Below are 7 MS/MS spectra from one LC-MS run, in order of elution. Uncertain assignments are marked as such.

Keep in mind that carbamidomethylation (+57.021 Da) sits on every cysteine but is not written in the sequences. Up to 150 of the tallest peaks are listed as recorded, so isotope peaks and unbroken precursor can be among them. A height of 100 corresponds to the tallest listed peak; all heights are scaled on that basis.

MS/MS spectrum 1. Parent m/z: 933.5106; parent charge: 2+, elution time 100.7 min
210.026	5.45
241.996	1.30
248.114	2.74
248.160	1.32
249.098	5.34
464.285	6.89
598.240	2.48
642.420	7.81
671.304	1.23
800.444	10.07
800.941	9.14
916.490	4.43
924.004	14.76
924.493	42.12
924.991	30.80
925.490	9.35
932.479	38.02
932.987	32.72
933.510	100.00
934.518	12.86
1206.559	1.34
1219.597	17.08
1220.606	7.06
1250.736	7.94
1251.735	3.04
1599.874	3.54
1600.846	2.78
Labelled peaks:
ion	m/z
y2	248.16
y6	642.42
y12	1250.74
y15	1599.87
y15++	800.44
b2-H2O	248.11
b2-NH3	249.10
b5-NH3	598.24
b11-NH3	1206.56
b15-NH3	1600.85
p-H2O++	924.00
p-NH3++	924.49
y15++ iso1	800.94
p-NH3++ iso1	924.99
p-NH3++ iso2	925.49
y12 iso1	1251.74
Candidate peptides:
1. QHPDHPAAQQLPLALTK as its M+1 isotope [0.90]
Formula: C83H133N25O24

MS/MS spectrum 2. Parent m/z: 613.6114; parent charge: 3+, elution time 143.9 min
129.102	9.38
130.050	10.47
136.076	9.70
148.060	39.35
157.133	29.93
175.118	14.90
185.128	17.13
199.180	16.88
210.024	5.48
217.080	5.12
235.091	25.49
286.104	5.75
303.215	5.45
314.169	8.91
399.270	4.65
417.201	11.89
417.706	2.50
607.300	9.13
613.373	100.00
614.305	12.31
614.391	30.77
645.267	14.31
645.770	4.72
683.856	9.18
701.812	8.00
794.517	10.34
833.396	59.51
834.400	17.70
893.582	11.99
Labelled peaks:
ion	m/z
y1	148.06
y2	235.09
b2	185.13
b3	314.17
b11++	645.27
b12++	701.81
y1-H2O	130.05
y2-H2O	217.08
a2	157.13
b11++ iso1	645.77
Candidate peptides:
1. ALEMMDKHAM[Oxidation]DLLSSE as its M+2 isotope [0.35]
2. ALEMM[Oxidation]DKHAMDLLSSE as its M+2 isotope [0.30]
3. ALEM[Oxidation]MDKHAMDLLSSE as its M+2 isotope [0.25]
Same sequence; the site is what is uncertain.

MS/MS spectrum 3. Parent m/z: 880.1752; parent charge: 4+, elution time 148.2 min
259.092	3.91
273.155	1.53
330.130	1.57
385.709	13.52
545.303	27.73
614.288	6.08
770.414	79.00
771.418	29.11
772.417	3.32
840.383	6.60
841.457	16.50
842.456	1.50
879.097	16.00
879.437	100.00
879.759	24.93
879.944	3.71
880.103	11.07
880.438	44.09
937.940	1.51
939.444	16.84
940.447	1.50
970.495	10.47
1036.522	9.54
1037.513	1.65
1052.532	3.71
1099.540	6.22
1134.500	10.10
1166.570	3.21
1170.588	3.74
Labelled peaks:
ion	m/z
y5	545.30
y5++	273.16
y7	770.41
y7++	385.71
y8	841.46
y9	970.50
y10	1099.54
y11	1170.59
b5	614.29
b7	840.38
b8	939.44
b9	1052.53
b10	1166.57
b16++	937.94
int EE	259.09
int EAE	330.13
y7 iso1	771.42
y7 iso2	772.42
y8 iso1	842.46
b8 iso1	940.45
Candidate peptides:
1. LRDDNPEVLNNQSSYEIAASEAEEAPQPTATR as its M+2 isotope [0.85]
2. other [0.15]
Formula: C146H231N43O58

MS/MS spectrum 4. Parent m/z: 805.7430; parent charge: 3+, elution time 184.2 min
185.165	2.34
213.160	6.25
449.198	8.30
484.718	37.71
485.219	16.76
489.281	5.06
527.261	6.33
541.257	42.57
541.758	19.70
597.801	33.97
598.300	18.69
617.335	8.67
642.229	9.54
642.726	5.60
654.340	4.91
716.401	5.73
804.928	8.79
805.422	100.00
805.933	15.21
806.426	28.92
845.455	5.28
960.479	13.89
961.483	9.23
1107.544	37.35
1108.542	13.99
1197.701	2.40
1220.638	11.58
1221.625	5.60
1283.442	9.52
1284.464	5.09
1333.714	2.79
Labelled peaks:
ion	m/z
y5	489.28
y6	617.34
y7	716.40
y8	845.46
y9	960.48
y10	1107.54
y11	1220.64
y12	1333.71
b7++	449.20
b8++	484.72
b9++	541.26
b10++	597.80
b11++	654.34
b8++ iso1	485.22
b9++ iso1	541.76
b10++ iso1	598.30
y9 iso1	961.48
y10 iso1	1108.54
Candidate peptides:
1. KLCDEHNALLIFDEVQTGVGR as its M+1 isotope [0.70]
2. ELCDKHNALLIFDEVQTGVGR as its M+1 isotope [0.30]
Another sequence also explains some of the peaks.

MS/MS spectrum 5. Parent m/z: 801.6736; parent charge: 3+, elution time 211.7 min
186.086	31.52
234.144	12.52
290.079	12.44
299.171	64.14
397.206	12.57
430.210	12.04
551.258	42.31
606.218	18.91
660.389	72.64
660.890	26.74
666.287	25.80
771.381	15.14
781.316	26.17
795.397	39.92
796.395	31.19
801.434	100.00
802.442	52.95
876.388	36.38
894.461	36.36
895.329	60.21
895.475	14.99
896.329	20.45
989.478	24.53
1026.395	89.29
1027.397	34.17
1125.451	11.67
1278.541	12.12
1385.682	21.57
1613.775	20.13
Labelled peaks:
ion	m/z
y5	551.26
y6	666.29
y7	781.32
y9	1026.40
y10	1125.45
b9	876.39
b10	989.48
b12	1278.54
int GVIC	430.21
y9 iso1	1027.40
Candidate peptides:
1. MAGFEPSGVICEVMNDDGTM[Oxidation]AR [0.60]
2. MAGFEPSGVICEVMNDDGTMSR [0.30]
Another sequence also explains some of the peaks.

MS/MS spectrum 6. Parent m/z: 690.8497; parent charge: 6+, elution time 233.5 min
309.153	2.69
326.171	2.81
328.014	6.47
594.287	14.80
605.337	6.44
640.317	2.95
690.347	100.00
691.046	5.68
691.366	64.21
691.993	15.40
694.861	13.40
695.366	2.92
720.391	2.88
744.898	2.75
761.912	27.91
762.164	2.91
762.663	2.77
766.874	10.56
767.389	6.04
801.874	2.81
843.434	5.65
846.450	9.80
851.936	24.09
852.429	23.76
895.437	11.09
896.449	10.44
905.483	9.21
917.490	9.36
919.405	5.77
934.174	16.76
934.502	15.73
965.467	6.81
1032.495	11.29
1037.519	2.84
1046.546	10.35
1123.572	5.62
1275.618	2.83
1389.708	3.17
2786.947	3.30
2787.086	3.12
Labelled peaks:
ion	m/z
y12	1275.62
y13++	694.86
y16++	851.94
b6	640.32
b9	965.47
y9-NH3	895.44
y16-NH3++	843.43
p^6	690.35
int PLD	326.17
int PGNPLD	594.29
y13++ iso1	695.37
Candidate peptides:
1. GWKPGNPLDPQTTVGALVDTQQMNTVLSYIEAGHKDGAK as its M+3 isotope [0.30]
2. GWKPGNPLDPQTTVGALVDTQQ[Deamidated]MNTVLSYIEAGHKDGAK as its M+2 isotope [0.10]
3. GWKPGNPLDPQ[Deamidated]TTVGALVDTQQMNTVLSYIEAGHKDGAK as its M+2 isotope [0.10]
4. GWKPGNPLDPQTTVGALVDTQ[Deamidated]QMNTVLSYIEAGHKDGAK as its M+2 isotope [0.10]
5. other [0.40]
The 1 Da shift has two readings: isotope or deamidation.

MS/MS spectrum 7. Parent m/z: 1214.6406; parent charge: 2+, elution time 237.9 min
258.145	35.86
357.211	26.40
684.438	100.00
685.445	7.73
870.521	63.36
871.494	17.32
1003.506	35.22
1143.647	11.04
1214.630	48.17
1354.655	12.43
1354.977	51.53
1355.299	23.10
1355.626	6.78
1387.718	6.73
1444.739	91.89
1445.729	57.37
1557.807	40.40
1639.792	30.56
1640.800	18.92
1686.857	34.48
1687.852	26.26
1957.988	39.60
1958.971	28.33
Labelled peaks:
ion	m/z
y6	684.44
y7	870.52
y10	1143.65
y12	1387.72
y13	1444.74
y14	1557.81
y15	1686.86
y18	1957.99
b3	258.15
b4	357.21
y6 iso1	685.45
y15 iso1	1687.85
Candidate peptides:
1. SAVVLGDVEIGEDSSVWPLTVVR as its M+1 isotope [0.90]
Formula: C108H175N27O36

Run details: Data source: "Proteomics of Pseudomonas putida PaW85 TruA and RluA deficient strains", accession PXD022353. The origin of the sample is Pseudomonas putida KT2440. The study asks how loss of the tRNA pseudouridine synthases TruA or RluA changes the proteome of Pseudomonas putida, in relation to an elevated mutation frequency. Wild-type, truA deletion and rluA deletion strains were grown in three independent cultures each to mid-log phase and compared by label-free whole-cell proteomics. Recorded for this sample: strain: PaW85 (KT2440 isogenic); material: whole cells; genotype: truA deletion; medium: M9 glucose + casamino acids; time: mid-log phase. The proteins had been digested by trypsin. Instrument | LTQ Orbitrap XL.